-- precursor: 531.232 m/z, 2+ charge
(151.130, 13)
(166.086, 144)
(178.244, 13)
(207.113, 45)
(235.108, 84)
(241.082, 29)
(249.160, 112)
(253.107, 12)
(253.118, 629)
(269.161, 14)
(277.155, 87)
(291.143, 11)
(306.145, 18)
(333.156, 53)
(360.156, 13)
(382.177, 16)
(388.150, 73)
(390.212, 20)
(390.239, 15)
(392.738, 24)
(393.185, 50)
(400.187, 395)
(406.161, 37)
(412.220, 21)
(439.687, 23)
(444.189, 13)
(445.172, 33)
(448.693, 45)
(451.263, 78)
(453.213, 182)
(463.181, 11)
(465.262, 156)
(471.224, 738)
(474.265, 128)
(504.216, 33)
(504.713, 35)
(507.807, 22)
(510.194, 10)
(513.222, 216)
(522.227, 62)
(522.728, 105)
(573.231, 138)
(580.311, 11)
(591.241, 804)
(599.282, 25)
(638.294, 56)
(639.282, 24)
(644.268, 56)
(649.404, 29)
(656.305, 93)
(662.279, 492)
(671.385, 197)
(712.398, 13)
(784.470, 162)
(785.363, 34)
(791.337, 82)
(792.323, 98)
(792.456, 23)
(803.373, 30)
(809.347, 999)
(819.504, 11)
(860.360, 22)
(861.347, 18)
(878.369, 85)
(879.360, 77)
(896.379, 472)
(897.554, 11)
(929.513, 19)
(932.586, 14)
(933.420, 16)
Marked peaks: y_1 = 166.09; y_2 = 253.12; y_3 = 400.19; y_4 = 471.22; y_5 = 599.28; y_6 = 656.31; y_7 = 803.37; b_3 = 406.16; b_4 = 463.18; b_5 = 591.24; b_6 = 662.28; b_7 = 809.35; b_8 = 896.38; y_2-H2O = 235.11; y_3-H2O = 382.18; y_4-H2O = 453.21; y_6-H2O = 638.29; y_6-NH3 = 639.28; y_7-H2O = 785.36; b_2-H2O = 241.08; b_3-H2O = 388.15; b_4-H2O = 445.17; b_5-H2O = 573.23; b_6-H2O = 644.27; b_7-H2O = 791.34; b_7-NH3 = 792.32; b_8-H2O = 878.37; b_8-NH3 = 879.36; precursor-H2O^2 = 522.23; int(AFS) = 306.15; int(FGQ) = 333.16
Top candidate: EEFGQAFSF (confidence 0.99)
Elemental formula: C50H64N10O16 | Calculated mass: 1060.4502 Da | Intensity explained: 77% | Backbone bonds with an ion: 7 of 8 | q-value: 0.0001 | Source protein: HLA class II histocompatibility antigen, DP alpha 1 chain (HLA-DPA1, P20036) | Residues: 77-85

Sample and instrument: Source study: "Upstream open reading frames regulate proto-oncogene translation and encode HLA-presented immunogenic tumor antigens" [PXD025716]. Organism of origin: Homo sapiens. Sample details: material: CD34-enriched hematopoietic progenitor cells from mobilized blood; clinical group: benign (no hematological malignancy); extract: HLA class I peptides (W6/32 immunoaffinity); method: nano-LC-MS/MS, Orbitrap Fusion Lumos, CID, positive. Digestion: none; peptides measured without protease treatment. Tandem mass spectra were obtained by CID.